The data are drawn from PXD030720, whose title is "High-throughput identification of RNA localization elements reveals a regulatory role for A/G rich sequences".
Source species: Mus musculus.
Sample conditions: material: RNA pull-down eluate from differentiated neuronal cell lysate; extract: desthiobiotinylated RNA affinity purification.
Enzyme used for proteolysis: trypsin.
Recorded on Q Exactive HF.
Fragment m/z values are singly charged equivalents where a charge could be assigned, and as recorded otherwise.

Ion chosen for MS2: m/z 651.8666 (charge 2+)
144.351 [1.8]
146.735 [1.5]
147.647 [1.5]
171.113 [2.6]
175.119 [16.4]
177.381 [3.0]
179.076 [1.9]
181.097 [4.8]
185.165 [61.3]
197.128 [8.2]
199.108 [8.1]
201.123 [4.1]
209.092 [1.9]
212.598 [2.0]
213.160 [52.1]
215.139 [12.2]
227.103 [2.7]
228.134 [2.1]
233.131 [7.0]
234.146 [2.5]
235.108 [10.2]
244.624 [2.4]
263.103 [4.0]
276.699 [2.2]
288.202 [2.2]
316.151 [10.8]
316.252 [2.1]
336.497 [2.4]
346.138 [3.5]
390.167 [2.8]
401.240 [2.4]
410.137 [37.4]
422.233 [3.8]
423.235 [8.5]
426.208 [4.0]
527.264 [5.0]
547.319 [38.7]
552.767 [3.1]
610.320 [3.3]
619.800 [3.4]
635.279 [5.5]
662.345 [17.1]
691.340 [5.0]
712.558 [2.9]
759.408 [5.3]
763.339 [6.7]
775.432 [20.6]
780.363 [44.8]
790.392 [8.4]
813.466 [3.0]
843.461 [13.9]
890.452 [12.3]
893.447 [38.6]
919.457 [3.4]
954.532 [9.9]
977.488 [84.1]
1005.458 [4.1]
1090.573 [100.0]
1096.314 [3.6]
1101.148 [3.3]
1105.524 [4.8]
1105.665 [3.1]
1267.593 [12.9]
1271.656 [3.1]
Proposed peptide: VIISDIDGTITR
Reliability: 0.99
Monoisotopic mass: 1301.7191 Da; Intensity explained: 57%; Bonds covered: 7 of 11; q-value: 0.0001; Measured neutral mass: 1301.719 Da; Order not fixed by the main ion series: V1-I2, G8-T11
Identified fragments:
y10 1090.573
y9 977.488
a2 185.165
b2 213.160
y5 547.319
y7 775.432
y6 662.345
y1 175.119
y8 890.452
TI internal 215.139
ISD internal 316.151
TI-H2O internal 197.128
IS internal 201.123